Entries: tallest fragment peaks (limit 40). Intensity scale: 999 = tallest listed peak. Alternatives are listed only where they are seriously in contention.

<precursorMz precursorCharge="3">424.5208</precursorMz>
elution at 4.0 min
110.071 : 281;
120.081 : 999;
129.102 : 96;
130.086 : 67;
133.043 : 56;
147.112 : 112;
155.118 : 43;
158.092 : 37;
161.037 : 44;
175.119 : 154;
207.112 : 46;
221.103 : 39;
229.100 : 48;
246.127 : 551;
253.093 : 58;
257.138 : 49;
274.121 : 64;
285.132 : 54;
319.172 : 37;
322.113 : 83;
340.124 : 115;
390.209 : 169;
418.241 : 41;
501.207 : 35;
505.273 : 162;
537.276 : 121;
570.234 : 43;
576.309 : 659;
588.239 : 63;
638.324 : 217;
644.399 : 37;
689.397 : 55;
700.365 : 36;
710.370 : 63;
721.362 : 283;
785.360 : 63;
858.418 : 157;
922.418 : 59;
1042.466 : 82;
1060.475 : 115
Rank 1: FSDHM[Oxidation]TFSQR - high
Modifications: oxidation on M5 | Chemical formula: C54H78N16O18S | Calculated mass: 1270.5401 Da | Mass error: +0.4 ppm | Neutral mass: 1270.541 Da | Order taken from the database: F1-D3, S8-Q9
Ion assignments:
110.071	imm. H
120.081	imm. F
158.092	y1-NH3
175.119	y1
207.112	a2
322.113	SDH-H2O internal
340.124	SDH internal
390.209	y3
537.276	y4
638.324	y5
721.362	y6-CH4SO
785.360	y6
858.418	y7-CH4SO
922.418	y7
1060.475	y9-CH4SO

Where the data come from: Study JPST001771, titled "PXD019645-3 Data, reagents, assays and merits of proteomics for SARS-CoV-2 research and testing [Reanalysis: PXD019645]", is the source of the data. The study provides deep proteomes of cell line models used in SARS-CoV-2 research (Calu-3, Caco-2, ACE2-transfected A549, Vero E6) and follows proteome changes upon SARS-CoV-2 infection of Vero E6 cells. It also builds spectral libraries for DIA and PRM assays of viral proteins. Experimental condition: material: cells. Proteins were subjected to digestion with trypsin. Instrument: Orbitrap Fusion Lumos.